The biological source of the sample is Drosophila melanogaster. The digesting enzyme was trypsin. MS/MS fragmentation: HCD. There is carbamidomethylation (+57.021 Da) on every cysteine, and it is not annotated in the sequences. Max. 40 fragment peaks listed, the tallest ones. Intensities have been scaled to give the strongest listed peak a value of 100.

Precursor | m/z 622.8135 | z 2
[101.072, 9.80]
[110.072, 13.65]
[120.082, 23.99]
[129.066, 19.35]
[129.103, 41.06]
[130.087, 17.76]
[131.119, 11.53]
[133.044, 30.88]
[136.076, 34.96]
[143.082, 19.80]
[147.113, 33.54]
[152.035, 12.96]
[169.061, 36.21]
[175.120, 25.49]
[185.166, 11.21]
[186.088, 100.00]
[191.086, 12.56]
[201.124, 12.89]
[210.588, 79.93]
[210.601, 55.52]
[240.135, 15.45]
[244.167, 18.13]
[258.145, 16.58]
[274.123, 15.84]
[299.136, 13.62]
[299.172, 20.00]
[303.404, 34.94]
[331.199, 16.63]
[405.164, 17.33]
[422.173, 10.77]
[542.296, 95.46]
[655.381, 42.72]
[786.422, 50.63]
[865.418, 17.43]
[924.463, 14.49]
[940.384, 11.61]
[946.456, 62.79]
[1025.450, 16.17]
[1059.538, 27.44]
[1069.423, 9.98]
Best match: GQLCMLPNSPK (prob. 99%)
Modifications: only the fixed ones; Elemental formula: C52H89N15O16S2; Precursor error: +5.7 ppm; Cleavages seen: 8 of 10; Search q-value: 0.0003; Protein's organism: Drosophila melanogaster; Observed mass: 1243.612 Da; Order not shown by the fragments: G1-Q2, P7-N8
Interpreted peaks:
m/z 147.11: y1
m/z 244.17: y2
m/z 331.20: y3
m/z 542.30: y5
m/z 655.38: y6
m/z 786.42: y7
m/z 946.46: y8
m/z 1059.54: y9
m/z 186.09: b2
m/z 299.17: b3
m/z 129.10: y1-H2O
m/z 130.09: y1-NH3
m/z 169.06: b2-NH3
m/z 274.12: int LC
m/z 299.14: int PNS
m/z 405.16: int LCM
m/z 101.07: imm(Q)
m/z 133.04: imm(C(cam))